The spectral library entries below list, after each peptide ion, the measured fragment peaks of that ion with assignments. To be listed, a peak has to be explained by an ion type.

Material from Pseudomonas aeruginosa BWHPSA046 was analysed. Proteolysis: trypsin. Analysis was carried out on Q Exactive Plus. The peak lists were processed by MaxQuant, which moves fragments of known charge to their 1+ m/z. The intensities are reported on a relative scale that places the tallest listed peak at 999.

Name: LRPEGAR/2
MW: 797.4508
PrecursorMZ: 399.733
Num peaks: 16
70.066 27 imm(P)
86.097 44 imm(L/I)
112.087 18 imm(R-NH3)
158.092 17 y1-NH3+
175.119 42 y1+
253.166 108 b2-NH3+
270.192 37 b2+
303.177 25 y3+
496.287 16 b4+
529.272 197 y5+
553.306 11 b5+
596.349 17 a6+
624.347 27 b6+
668.346 22 y6-NH3+
685.371 12 y6+
798.457 999 p+
Confidence: very strong, 99%

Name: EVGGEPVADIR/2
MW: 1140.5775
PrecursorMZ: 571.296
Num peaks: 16
84.045 55 imm(E-H2O)
102.055 77 a1+
115.051 55 int(GG)
175.119 57 y1+
187.072 68 int(GE)
201.123 390 a2+
211.108 91 b2-H2O+
229.118 65 b2+
244.093 148 int(GGE)
268.129 72 b3-H2O+
288.203 367 y2+
325.150 82 b4-H2O+
474.267 80 y4+
670.388 999 y6+
856.446 38 y8+
913.472 456 y9+
Confidence: very strong, 99%

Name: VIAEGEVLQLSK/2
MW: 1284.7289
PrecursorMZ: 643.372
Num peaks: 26
102.056 40 imm(E)
129.102 94 y1-H2O+
147.113 46 y1+
157.134 27 int(IA-CO)
173.092 70 int(AE-CO)
185.130 61 int(IA)
185.165 942 a2+
201.087 85 int(AE)
201.124 37 int(LS)
213.160 486 b2+
234.145 55 y2+
242.150 39 int(LQ)
258.109 36 int(AEG)
284.197 141 b3+
286.140 28 int(GEV)
347.229 96 y3+
387.152 28 int(AEGE)
475.288 114 y4+
588.373 130 y5+
599.307 46 b6+
687.439 92 y6+
816.479 34 y7+
873.504 387 y8+
1002.547 253 y9+
1056.562 34 y10-NH3+
1073.583 999 y10+
Confidence: very strong, 99%

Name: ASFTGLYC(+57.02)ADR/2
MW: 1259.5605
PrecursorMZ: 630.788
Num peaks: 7
120.081 999 imm(F)
159.077 203 b2+
175.119 433 y1+
521.212 132 y4+
684.276 433 y5+
854.389 459 y7+
955.421 338 y8+
Confidence: very strong, 99%

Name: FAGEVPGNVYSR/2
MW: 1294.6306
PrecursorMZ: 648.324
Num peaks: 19
120.081 153 imm(F)
136.076 28 imm(Y)
159.077 15 int(GE-CO)
175.118 52 y1+
187.071 77 int(GE)
191.118 85 a2+
219.112 87 b2+
258.109 67 int(AGE)
276.135 62 b3+
286.139 108 int(GEV)
357.177 71 int(AGEV)
377.182 48 a4+
405.177 124 b4+
638.329 15 y5+
695.346 37 y6+
775.374 27 y7-NH3+
792.399 999 y7+
891.467 115 y8+
1077.531 159 y10+
Confidence: very strong, 99%